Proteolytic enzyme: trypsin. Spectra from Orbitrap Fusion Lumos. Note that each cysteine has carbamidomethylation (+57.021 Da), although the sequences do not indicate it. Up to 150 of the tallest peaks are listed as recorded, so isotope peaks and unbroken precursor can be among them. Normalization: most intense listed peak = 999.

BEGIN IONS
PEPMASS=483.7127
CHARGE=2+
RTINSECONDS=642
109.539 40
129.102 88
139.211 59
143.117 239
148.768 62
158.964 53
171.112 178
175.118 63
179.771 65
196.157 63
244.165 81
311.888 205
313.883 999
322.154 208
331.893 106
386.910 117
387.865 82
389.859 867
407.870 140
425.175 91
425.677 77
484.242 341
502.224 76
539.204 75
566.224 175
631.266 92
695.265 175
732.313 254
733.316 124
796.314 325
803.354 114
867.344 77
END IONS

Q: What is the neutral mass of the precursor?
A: 965.411 Da; that is (m/z − 1.00728) times 2.

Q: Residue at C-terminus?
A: R, that is, arginine.

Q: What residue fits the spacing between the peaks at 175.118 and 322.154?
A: They sit 147.036 apart, and that matches methionine (M) with oxidation (residue mass 147.035).

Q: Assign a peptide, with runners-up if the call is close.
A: VATEEDM(+15.99)R, 99%

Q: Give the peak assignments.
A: y1 at 175.118 | y2 at 322.154 | y4 at 566.224 | y5 at 695.265 | y6 at 796.314 | y7 at 867.344 | b2 at 171.112 | y4-CH4SO at 502.224 | y5-CH4SO at 631.266 | y6-CH4SO at 732.313 | y7-CH4SO at 803.354 | y7-H2O++ at 425.175 | a2 at 143.117 | a3 at 244.165 | y7-H2O++ M+1 at 425.677 | y6-CH4SO M+1 at 733.316

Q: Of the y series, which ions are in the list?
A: y1, y2, y4, y5, y6 and y7.

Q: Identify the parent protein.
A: CheC-like protein domain-containing protein (VC_1083, Q9KT22), residues 45 to 52.